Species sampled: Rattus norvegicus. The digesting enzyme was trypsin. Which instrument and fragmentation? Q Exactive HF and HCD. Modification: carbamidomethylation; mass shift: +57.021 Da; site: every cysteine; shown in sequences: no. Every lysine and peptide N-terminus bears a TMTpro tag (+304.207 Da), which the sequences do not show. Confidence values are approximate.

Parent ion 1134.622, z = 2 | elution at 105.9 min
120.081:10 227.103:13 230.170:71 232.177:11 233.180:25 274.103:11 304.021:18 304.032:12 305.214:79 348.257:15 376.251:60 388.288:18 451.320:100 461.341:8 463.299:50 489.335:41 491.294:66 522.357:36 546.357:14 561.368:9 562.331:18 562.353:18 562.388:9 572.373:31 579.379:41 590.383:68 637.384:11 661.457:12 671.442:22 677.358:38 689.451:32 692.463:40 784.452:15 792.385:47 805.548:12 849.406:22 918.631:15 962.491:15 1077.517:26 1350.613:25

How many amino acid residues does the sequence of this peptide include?
It has 15 residues.

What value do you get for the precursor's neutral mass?
2267.229 Da, the result of (m/z minus 1.00728) times 2.

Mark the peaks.
mz,ion
451.32,y1
579.38,y2
692.46,y3
805.55,y4
918.63,y5
491.29,b1
562.33,b2
677.36,b3
792.39,b4
849.41,b5
962.49,b6
1077.52,b7
1350.61,b10
561.37,y2-H2O
562.35,y2-NH3
463.30,a1
274.10,internal-DTG
305.21,cleaved tag

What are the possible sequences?
WADDGLDTGDLLLQK
Confidence: high
Alternative assignments: none

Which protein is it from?
Cytosolic 10-formyltetrahydrofolate dehydrogenase (Aldh1l1, P28037), residues 136 to 150 (shared; other genes: 1).

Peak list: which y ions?
y1, y2, y3, y4 and y5.

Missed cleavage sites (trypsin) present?
No missed cleavages.

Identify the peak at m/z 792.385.
The peak at m/z 792.385 is b4: the first 4 residues (WADD), charge 1+.